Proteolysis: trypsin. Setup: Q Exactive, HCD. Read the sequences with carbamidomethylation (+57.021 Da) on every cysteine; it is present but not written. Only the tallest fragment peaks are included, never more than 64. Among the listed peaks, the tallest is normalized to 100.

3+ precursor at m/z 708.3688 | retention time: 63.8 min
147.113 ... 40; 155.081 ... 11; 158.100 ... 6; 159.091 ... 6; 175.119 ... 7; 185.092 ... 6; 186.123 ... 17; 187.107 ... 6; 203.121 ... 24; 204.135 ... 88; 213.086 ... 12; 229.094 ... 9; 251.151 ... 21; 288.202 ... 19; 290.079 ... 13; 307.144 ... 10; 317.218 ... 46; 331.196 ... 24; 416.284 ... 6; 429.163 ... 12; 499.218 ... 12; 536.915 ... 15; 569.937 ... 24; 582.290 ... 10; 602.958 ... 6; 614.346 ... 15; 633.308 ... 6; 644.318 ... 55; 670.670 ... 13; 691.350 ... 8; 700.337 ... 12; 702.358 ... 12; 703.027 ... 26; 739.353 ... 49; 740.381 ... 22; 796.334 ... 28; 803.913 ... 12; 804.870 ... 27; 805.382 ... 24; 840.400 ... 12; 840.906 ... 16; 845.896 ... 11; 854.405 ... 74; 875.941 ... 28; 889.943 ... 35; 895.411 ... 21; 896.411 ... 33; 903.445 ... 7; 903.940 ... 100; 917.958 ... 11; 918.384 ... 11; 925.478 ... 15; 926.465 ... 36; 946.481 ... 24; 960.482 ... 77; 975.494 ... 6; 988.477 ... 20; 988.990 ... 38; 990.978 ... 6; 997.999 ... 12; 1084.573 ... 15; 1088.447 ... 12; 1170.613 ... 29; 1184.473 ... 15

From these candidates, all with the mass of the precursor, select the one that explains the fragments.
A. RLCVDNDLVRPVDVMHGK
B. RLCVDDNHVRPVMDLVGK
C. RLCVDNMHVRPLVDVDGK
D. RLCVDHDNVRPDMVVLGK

RLCVDHDNVRPDMVVLGK, candidate D. Match counts for b and y ions: 6 for A, 9 for B, 6 for C and 14 for D.

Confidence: 99%
Marked peaks: 147.113 (y(1)+); 204.135 (y(2)+); 317.218 (y(3)+); 416.284 (y(4)+); 614.346 (y(11)++); 644.318 (b(5)+); 896.411 (b(7)+); 633.308 (b(10)++); 739.353 (b(12)++); 804.870 (b(13)++); 854.405 (b(14)++); 903.940 (b(15)++); 960.482 (b(16)++); 988.990 (b(17)++); 186.123 (y(2)-H2O+); 187.107 (y(2)-NH3+); 845.896 (b(14)-NH3++); 702.358 (precursor-H2O+++); 185.092 (int. PD-CO); 213.086 (int. PD)